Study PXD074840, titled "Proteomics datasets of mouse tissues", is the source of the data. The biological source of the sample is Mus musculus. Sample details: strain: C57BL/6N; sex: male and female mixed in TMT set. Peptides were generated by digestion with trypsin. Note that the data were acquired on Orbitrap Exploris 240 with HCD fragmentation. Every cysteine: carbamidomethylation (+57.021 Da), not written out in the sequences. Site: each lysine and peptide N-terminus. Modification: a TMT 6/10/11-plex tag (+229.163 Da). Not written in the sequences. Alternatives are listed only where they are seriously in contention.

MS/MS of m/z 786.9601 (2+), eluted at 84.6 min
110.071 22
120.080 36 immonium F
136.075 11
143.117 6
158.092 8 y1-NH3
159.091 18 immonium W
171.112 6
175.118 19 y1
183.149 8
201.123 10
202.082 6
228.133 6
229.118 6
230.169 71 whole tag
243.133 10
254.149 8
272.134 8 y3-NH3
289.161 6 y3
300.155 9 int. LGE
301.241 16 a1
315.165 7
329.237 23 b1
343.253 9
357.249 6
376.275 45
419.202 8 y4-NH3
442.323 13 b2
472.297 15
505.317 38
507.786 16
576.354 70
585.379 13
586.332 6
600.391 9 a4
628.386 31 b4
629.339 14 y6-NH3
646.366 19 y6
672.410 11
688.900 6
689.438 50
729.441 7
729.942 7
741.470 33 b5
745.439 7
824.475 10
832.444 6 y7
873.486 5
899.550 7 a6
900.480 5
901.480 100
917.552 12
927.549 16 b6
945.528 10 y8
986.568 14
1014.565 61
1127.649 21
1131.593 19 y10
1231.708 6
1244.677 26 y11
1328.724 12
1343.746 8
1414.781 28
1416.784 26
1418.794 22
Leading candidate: VLGELWPLFGGR (confidence 99%)
PTMs: only the fixed ones
Elemental formula: C73[13C]4H118N17[15N]O17
Share of listed intensity explained: 37%
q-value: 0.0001
Source protein: ATP-binding cassette sub-family D member 3 (Abcd3, P55096)
Location: 485-496
Probable co-eluting peptide: LELSDNIISGGLEVLAEK, 3+, precursor 786.79. Ions: 376.275 is y1; 472.297 is b2; 505.317 is y2; 576.354 is y3; 585.379 is b3; 672.410 is b4; 689.438 is y4; 901.480 is b6; 917.552 is y6; 1014.565 is b7; 1127.649 is b8; 1231.708 is y10; 1328.724 is b11